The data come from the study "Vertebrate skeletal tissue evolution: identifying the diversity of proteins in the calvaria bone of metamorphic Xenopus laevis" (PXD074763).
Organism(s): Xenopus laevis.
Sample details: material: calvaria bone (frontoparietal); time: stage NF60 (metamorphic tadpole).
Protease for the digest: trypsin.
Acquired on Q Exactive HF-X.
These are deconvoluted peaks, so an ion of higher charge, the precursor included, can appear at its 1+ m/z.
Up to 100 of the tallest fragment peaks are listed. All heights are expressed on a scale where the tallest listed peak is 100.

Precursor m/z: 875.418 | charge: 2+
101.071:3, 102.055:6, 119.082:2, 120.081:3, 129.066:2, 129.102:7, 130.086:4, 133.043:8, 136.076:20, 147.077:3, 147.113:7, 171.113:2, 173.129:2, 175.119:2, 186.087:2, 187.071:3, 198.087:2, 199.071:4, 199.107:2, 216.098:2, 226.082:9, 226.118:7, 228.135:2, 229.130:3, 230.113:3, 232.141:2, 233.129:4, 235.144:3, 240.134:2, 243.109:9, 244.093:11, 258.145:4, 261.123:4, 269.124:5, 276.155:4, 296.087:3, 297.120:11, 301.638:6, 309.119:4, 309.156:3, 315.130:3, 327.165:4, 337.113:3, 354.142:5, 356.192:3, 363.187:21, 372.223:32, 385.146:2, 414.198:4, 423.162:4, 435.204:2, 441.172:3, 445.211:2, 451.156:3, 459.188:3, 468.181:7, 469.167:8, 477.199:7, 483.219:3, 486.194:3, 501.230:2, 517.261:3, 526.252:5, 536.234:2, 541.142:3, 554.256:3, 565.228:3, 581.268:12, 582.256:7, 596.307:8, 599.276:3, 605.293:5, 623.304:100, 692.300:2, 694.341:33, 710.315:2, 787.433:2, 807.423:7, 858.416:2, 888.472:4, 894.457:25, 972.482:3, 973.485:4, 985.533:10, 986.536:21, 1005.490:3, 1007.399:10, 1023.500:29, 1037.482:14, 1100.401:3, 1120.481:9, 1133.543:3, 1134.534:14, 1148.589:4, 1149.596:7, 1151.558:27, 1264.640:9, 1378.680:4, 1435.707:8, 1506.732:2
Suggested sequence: ENAGNLQESLAPYSEK
Confidence: near certain
Competing matches: none close
Mods: none; Calculated mass: 1748.8217 Da; Intensity explained: 65%; Cleavages seen: 14 of 15; Observed mass: 1748.821 Da; Order not shown by the fragments: E1-N2
Ions assigned: 101.071 imm. Q, 102.055 a1, 129.066 internal AG, 129.102 y1-18, 130.086 y1-17, 136.076 imm. Y, 147.113 y1, 186.087 internal NA, 216.098 a2, 226.082 b2-18, 228.135 internal NL, 233.129 internal PY-28, 243.109 internal NAG, 244.093 b2, 258.145 y2-18, 261.123 internal PY, 276.155 y2, 297.120 b3-18, 315.130 b3, 354.142 b4-18, 356.192 internal NLQ, 363.187 y3, 468.181 b5-18, 469.167 b5-17, 477.199 internal PYSE, 486.194 b5, 526.252 y4, 581.268 b6-18, 582.256 b6-17, 599.276 b6, 605.293 y5-18, 623.304 y5, 694.341 y6, 710.315 b7-17, 807.423 y7, 894.457 y8, 1005.490 y9-18, 1023.500 y9, 1133.543 y10-18, 1134.534 y10-17, 1151.558 y10, 1264.640 y11, 1378.680 y12, 1435.707 y13, 1506.732 y14